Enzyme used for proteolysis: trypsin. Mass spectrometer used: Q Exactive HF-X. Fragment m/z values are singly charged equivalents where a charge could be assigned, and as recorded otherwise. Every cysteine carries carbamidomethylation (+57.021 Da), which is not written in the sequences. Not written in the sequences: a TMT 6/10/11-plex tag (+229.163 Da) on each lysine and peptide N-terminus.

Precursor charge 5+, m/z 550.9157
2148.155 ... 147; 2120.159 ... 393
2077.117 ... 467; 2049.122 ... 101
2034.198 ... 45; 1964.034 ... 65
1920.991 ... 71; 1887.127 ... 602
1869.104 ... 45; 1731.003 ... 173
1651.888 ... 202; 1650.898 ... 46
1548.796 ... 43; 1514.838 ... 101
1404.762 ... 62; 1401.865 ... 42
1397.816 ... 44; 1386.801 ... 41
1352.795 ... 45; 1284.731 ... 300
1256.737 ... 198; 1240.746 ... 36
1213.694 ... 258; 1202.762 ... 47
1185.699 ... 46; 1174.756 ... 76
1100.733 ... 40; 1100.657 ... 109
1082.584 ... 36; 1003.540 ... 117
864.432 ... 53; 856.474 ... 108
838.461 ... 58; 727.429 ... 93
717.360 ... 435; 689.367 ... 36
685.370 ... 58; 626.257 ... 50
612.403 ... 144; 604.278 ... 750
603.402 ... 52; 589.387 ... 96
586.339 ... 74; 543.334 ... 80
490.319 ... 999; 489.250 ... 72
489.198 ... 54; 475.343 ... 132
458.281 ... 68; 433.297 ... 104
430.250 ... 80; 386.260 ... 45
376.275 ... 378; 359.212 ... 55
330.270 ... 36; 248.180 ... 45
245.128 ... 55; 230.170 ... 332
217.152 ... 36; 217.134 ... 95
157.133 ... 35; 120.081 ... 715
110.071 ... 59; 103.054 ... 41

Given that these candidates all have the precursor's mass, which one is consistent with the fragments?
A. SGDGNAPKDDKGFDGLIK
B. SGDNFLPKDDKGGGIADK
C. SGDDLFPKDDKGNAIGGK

Answer: C

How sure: confident
Matched peaks: 490.319 y3+, 604.278 b4+, 120.081 imm. F, 1887.127 y12+, 2077.117 b13+, 717.360 b5+, 2120.159 a14+, 376.275 y1+, 230.170 cleaved tag, 2148.155 b14+, 433.297 y2+, 2049.122 a13+, 217.134 int. FP-CO, 489.250 b3+, 685.370 int. PKDD, 245.128 int. FP, 864.432 b6+, 603.402 y4+, 1202.762 y8+, 1869.104 y12-H2O+, 2034.198 y13+, 1548.796 b10+, 689.367 a5+, 217.152 y2++